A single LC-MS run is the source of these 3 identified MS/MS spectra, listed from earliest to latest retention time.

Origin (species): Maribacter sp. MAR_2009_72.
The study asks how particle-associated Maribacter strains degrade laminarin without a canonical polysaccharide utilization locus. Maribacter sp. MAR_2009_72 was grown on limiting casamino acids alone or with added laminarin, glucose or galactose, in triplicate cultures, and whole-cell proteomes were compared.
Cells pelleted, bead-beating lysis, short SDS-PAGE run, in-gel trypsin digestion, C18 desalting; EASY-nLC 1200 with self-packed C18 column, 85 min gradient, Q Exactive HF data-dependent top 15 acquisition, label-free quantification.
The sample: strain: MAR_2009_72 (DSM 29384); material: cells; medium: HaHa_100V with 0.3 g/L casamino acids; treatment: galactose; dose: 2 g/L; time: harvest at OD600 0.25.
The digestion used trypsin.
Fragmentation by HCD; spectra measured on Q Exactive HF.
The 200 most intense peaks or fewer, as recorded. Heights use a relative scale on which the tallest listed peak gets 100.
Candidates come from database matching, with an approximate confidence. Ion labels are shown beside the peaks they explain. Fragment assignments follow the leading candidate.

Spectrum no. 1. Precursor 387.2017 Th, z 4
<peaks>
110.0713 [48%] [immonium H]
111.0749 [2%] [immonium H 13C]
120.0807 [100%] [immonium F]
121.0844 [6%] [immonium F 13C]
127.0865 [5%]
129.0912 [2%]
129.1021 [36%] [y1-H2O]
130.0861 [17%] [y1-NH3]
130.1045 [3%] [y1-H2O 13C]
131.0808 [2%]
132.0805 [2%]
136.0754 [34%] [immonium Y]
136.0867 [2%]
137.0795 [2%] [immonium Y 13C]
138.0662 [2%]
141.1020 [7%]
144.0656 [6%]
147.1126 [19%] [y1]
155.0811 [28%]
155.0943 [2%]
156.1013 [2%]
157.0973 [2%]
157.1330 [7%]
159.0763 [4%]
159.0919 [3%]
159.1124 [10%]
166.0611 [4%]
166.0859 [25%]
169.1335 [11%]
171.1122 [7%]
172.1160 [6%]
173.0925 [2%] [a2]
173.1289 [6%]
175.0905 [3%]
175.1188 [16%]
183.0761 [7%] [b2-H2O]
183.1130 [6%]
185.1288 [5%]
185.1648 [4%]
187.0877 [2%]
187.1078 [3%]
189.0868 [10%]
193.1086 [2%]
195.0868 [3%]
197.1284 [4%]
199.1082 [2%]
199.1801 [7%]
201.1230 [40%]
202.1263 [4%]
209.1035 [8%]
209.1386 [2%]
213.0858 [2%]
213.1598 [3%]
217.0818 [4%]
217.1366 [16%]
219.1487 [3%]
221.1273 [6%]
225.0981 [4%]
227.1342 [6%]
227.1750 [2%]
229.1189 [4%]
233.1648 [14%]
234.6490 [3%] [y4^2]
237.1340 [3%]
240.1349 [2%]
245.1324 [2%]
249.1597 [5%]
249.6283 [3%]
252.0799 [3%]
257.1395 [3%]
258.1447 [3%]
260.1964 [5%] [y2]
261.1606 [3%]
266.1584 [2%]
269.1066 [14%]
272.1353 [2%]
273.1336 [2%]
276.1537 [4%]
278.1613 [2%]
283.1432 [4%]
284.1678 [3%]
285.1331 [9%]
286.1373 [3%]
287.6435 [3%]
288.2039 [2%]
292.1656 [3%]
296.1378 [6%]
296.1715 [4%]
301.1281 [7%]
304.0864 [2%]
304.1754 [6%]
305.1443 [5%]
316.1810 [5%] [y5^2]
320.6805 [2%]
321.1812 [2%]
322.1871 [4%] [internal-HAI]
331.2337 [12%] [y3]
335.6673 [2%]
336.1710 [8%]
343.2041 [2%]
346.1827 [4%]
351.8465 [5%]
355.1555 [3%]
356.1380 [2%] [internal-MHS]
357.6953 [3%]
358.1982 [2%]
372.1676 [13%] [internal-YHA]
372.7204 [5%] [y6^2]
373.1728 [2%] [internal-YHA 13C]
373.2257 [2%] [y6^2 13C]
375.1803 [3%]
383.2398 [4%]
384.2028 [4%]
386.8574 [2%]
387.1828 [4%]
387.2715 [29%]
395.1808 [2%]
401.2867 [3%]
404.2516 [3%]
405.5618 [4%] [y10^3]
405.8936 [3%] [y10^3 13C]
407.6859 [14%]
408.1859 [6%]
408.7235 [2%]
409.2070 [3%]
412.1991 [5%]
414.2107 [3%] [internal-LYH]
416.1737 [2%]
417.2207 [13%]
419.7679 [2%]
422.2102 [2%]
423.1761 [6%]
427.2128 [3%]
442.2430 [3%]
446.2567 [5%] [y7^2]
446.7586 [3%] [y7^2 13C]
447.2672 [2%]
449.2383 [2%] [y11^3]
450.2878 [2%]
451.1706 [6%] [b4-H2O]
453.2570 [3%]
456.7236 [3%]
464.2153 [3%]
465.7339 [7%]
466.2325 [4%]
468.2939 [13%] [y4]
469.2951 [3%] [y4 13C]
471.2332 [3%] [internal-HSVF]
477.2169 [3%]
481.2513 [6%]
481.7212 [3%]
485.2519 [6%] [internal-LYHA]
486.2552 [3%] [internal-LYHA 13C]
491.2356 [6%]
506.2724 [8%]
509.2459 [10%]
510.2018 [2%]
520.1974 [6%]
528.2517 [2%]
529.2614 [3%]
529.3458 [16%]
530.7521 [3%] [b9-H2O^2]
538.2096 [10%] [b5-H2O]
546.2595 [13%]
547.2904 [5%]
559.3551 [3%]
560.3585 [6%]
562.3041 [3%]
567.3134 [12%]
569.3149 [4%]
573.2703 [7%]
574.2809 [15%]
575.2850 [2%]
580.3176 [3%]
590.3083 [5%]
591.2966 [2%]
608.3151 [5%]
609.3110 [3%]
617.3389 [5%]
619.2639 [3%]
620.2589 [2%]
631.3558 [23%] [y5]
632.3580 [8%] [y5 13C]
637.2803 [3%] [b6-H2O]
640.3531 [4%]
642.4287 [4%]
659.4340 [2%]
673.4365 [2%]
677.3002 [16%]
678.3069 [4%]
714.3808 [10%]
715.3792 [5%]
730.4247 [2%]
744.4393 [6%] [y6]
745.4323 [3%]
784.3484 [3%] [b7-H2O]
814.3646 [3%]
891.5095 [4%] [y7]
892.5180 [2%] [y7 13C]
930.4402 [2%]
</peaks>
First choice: EAMHSVFLYHAIK
Conf.: 99%
Theoretical neutral mass: 1544.7810 Da
Matched intensity: 35%
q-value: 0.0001
Precursor neutral mass: 1544.778 Da
Residues whose order the peaks leave open: E1-A2, H4-V6

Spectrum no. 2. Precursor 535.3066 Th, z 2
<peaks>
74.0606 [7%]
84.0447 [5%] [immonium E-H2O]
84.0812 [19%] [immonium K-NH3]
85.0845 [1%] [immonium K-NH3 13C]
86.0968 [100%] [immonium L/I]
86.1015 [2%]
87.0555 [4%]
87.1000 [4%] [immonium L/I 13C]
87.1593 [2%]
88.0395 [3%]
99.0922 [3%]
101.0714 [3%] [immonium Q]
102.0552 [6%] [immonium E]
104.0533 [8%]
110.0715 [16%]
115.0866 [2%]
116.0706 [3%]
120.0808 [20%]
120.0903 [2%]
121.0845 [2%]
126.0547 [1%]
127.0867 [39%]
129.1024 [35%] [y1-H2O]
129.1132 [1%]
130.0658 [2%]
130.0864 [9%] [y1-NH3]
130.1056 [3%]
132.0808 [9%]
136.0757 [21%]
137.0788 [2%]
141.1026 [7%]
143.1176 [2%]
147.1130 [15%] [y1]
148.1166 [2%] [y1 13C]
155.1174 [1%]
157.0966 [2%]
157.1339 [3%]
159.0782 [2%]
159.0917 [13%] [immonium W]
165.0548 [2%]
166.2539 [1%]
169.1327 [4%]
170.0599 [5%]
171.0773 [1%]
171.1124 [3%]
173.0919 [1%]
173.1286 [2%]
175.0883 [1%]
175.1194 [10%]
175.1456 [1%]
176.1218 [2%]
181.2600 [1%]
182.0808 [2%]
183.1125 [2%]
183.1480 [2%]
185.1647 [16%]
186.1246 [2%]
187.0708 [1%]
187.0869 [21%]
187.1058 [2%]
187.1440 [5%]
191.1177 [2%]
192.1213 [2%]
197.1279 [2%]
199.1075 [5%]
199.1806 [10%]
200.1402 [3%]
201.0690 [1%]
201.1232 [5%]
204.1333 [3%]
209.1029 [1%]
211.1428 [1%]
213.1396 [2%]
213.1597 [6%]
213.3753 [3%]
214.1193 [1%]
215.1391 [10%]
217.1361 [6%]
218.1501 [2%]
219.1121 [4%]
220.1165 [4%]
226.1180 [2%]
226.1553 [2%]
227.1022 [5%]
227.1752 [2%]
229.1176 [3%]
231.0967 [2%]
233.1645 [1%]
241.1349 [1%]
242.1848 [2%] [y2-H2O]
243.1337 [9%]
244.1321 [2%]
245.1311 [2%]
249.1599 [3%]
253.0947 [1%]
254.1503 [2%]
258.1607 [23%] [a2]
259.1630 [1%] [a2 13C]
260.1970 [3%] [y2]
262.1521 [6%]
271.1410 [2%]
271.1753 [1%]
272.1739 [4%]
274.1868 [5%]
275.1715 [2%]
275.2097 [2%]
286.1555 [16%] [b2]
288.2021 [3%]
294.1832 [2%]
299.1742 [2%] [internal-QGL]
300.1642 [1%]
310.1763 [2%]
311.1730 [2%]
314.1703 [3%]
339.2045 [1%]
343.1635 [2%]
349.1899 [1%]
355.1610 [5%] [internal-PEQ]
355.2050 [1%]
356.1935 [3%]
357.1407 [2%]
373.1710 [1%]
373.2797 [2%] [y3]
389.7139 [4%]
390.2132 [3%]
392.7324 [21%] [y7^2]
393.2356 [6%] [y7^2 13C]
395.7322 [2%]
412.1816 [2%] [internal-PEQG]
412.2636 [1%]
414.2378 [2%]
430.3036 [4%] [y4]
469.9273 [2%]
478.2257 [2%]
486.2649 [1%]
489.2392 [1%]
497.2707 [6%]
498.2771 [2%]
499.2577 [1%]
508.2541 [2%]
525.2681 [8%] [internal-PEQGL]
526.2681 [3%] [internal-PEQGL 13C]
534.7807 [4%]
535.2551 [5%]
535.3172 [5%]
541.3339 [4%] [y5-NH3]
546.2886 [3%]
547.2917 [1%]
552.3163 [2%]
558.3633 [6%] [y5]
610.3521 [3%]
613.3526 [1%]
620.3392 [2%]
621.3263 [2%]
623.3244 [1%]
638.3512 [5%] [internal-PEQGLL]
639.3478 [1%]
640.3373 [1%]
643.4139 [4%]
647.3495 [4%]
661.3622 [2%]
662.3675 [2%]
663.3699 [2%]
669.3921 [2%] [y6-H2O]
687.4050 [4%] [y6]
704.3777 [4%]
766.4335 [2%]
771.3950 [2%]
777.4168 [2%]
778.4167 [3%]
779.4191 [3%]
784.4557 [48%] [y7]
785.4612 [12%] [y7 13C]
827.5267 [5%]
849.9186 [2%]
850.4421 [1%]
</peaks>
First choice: VWPEQGLLK
Conf.: 99%
Theoretical neutral mass: 1068.5968 Da
Matched intensity: 43%
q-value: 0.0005
Precursor neutral mass: 1068.599 Da
Residues whose order the peaks leave open: V1-W2

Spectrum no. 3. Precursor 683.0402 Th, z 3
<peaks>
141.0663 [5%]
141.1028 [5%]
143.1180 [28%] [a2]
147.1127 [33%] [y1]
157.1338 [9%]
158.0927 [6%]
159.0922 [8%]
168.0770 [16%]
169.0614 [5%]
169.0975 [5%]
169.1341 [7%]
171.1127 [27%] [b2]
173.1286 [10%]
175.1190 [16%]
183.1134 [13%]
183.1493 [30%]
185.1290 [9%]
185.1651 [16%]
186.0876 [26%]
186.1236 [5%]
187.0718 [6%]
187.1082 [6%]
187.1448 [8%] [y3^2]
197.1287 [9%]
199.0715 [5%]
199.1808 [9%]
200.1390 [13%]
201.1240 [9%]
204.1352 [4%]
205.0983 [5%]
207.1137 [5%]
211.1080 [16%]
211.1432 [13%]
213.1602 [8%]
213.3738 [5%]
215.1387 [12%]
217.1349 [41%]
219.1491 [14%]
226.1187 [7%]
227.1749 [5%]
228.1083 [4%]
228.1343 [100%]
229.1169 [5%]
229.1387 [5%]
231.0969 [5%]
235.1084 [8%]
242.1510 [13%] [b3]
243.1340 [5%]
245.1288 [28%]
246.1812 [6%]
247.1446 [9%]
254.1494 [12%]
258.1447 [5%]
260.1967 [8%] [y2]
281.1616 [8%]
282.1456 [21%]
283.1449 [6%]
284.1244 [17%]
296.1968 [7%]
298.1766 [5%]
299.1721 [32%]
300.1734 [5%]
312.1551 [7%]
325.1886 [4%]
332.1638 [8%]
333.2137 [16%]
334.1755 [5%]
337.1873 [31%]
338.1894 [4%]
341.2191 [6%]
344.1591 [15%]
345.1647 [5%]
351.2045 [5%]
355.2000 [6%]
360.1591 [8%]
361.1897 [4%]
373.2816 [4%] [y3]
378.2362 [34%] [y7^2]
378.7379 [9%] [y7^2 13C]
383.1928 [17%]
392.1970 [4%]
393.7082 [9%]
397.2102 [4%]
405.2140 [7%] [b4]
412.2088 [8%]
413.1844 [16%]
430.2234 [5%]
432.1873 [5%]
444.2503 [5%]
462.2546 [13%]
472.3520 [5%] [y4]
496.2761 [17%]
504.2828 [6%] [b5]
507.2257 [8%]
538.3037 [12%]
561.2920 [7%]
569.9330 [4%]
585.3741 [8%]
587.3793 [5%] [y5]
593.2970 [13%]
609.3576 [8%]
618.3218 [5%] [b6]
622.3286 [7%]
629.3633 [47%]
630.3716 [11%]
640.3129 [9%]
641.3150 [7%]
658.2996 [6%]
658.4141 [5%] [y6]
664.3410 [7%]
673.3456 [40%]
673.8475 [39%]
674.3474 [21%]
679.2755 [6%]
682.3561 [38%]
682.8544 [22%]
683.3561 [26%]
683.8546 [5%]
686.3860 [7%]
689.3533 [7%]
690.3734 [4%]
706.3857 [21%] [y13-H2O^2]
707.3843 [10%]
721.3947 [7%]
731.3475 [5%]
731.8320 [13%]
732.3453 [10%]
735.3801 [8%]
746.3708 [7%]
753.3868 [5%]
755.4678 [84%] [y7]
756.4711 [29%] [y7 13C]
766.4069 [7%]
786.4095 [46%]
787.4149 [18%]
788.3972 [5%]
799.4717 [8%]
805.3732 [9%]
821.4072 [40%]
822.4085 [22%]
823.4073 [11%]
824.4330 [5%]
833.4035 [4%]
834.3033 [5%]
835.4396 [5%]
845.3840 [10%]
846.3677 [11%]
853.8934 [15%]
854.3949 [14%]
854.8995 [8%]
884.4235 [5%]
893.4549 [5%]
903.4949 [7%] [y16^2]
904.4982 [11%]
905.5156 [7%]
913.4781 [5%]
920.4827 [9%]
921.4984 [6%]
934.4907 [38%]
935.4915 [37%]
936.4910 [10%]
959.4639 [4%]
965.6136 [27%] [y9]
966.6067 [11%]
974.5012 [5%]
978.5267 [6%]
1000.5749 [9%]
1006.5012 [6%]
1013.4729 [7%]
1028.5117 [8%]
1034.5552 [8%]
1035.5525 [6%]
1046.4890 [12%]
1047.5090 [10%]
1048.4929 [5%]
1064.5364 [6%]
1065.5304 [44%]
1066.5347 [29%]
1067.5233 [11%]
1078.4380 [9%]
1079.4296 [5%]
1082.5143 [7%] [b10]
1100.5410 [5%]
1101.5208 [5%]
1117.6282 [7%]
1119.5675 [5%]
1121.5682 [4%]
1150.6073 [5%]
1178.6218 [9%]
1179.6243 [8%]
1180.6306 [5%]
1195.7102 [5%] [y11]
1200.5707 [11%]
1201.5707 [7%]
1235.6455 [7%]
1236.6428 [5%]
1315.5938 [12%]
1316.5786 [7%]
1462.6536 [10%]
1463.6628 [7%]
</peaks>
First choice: AVAYVNSFTEPIPADVLLK
Conf.: 90%
Theoretical neutral mass: 2046.1037 Da
Matched intensity: 16%
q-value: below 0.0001
Precursor neutral mass: 2046.099 Da
Residues whose order the peaks leave open: A1-V2, S7-F8, T9-E10, P11-I12
Likely interfering peptide: QGIMLDLMESVK, 2+, precursor 682.35. Ions: b2 at 186.0876, y2 at 246.1812, b3 at 299.1721, y3 at 333.2137, y4 at 462.2546, y5 at 593.2970, y7 at 821.4072, y8 at 934.4907, y9 at 1065.5304, y10 at 1178.6218, y11 at 1235.6455